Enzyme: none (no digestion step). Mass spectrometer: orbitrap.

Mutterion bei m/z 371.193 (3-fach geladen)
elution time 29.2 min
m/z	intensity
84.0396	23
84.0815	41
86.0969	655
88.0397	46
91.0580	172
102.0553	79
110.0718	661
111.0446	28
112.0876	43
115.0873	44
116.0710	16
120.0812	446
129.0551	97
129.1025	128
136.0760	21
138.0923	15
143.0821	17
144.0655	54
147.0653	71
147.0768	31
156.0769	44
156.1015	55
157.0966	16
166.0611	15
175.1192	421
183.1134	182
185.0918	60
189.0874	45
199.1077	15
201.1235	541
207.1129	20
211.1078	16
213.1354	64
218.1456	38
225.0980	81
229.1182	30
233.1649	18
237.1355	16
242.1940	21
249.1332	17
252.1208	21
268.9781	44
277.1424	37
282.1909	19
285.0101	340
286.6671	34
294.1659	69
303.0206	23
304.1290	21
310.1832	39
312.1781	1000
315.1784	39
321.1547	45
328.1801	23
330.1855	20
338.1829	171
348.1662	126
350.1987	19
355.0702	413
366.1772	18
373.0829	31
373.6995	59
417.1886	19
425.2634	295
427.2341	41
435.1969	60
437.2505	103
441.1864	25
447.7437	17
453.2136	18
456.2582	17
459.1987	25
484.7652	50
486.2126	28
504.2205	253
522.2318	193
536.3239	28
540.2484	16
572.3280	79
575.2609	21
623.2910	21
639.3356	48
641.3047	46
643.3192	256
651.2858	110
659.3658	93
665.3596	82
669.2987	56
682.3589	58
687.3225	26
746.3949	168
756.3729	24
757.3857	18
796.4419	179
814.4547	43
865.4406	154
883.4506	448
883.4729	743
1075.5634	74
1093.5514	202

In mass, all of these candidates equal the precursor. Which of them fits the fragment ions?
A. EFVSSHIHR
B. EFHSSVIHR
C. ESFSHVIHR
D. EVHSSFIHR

EVHSSFIHR, listed as D.

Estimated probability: 99%
Explained peaks:
- 312.1781: y2
- 110.0718: imm(H)
- 86.0969: imm(L/I)
- 201.1235: a2
- 883.4506: y7
- 120.0812: imm(F)
- 175.1192: y1
- 425.2634: y3
- 522.2318: b5-18
- 338.1829: a3
- 746.3949: y6
- 865.4406: y7-18
- 348.1662: b3-18
- 659.3658: y5
- 225.0980: internal HS
- 102.0553: a1
- 572.3280: y4
- 294.1659: y2-18
- 213.1354: y3^2+
- 435.1969: b4-18
- 373.6995: y6^2+
- 669.2987: b6-18
- 112.0876: imm(R-17)
- 286.6671: y4^2+
- 229.1182: b2
- 687.3225: b6
- 459.1987: internal HSSF
- 328.1801: y8^3+
- 330.1855: y5^2+
- 453.2136: b4
- 366.1772: b3
- 211.1078: b2-18
- 237.1355: internal VH
- 540.2484: b5